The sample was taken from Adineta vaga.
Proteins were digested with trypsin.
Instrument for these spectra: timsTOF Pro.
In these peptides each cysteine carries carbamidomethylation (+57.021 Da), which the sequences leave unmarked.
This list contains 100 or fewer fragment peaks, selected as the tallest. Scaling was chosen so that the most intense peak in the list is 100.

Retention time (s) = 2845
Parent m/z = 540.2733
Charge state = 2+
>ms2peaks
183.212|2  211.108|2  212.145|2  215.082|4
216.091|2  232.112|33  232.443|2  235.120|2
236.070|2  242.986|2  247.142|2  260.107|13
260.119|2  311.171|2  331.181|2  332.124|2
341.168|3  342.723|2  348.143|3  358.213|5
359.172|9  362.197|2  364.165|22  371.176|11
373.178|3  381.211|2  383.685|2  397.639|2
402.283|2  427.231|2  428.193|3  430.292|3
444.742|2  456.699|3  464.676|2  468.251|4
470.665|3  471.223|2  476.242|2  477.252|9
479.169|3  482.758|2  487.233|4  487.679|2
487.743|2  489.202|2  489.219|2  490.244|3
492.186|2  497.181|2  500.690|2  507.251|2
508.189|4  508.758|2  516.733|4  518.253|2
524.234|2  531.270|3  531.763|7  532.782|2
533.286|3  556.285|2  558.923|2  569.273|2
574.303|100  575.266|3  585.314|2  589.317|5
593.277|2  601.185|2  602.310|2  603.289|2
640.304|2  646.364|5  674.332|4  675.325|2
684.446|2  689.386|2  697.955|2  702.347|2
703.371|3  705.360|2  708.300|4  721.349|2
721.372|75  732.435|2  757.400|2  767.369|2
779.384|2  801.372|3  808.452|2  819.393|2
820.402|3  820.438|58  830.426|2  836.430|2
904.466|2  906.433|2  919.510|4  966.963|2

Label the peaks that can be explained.
364.17: y3, 477.25: y4, 574.30: y5, 721.37: y6, 820.44: y7, 919.51: y8, 260.11: b2, 359.17: b3, 341.17: b3-H2O, 232.11: a2, 331.18: a3, 531.27: p-H2O++, 531.76: p-NH3++, 358.21: int FPL, 371.18: int PLC

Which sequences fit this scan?
  CVVFPLCGK - confident

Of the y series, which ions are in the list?
y3, y4, y5, y6, y7 and y8.

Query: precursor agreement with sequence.
By calculation the m/z is 540.2725, which means an error of +1.6 ppm.

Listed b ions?
b2 and b3.

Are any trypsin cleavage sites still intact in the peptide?
No.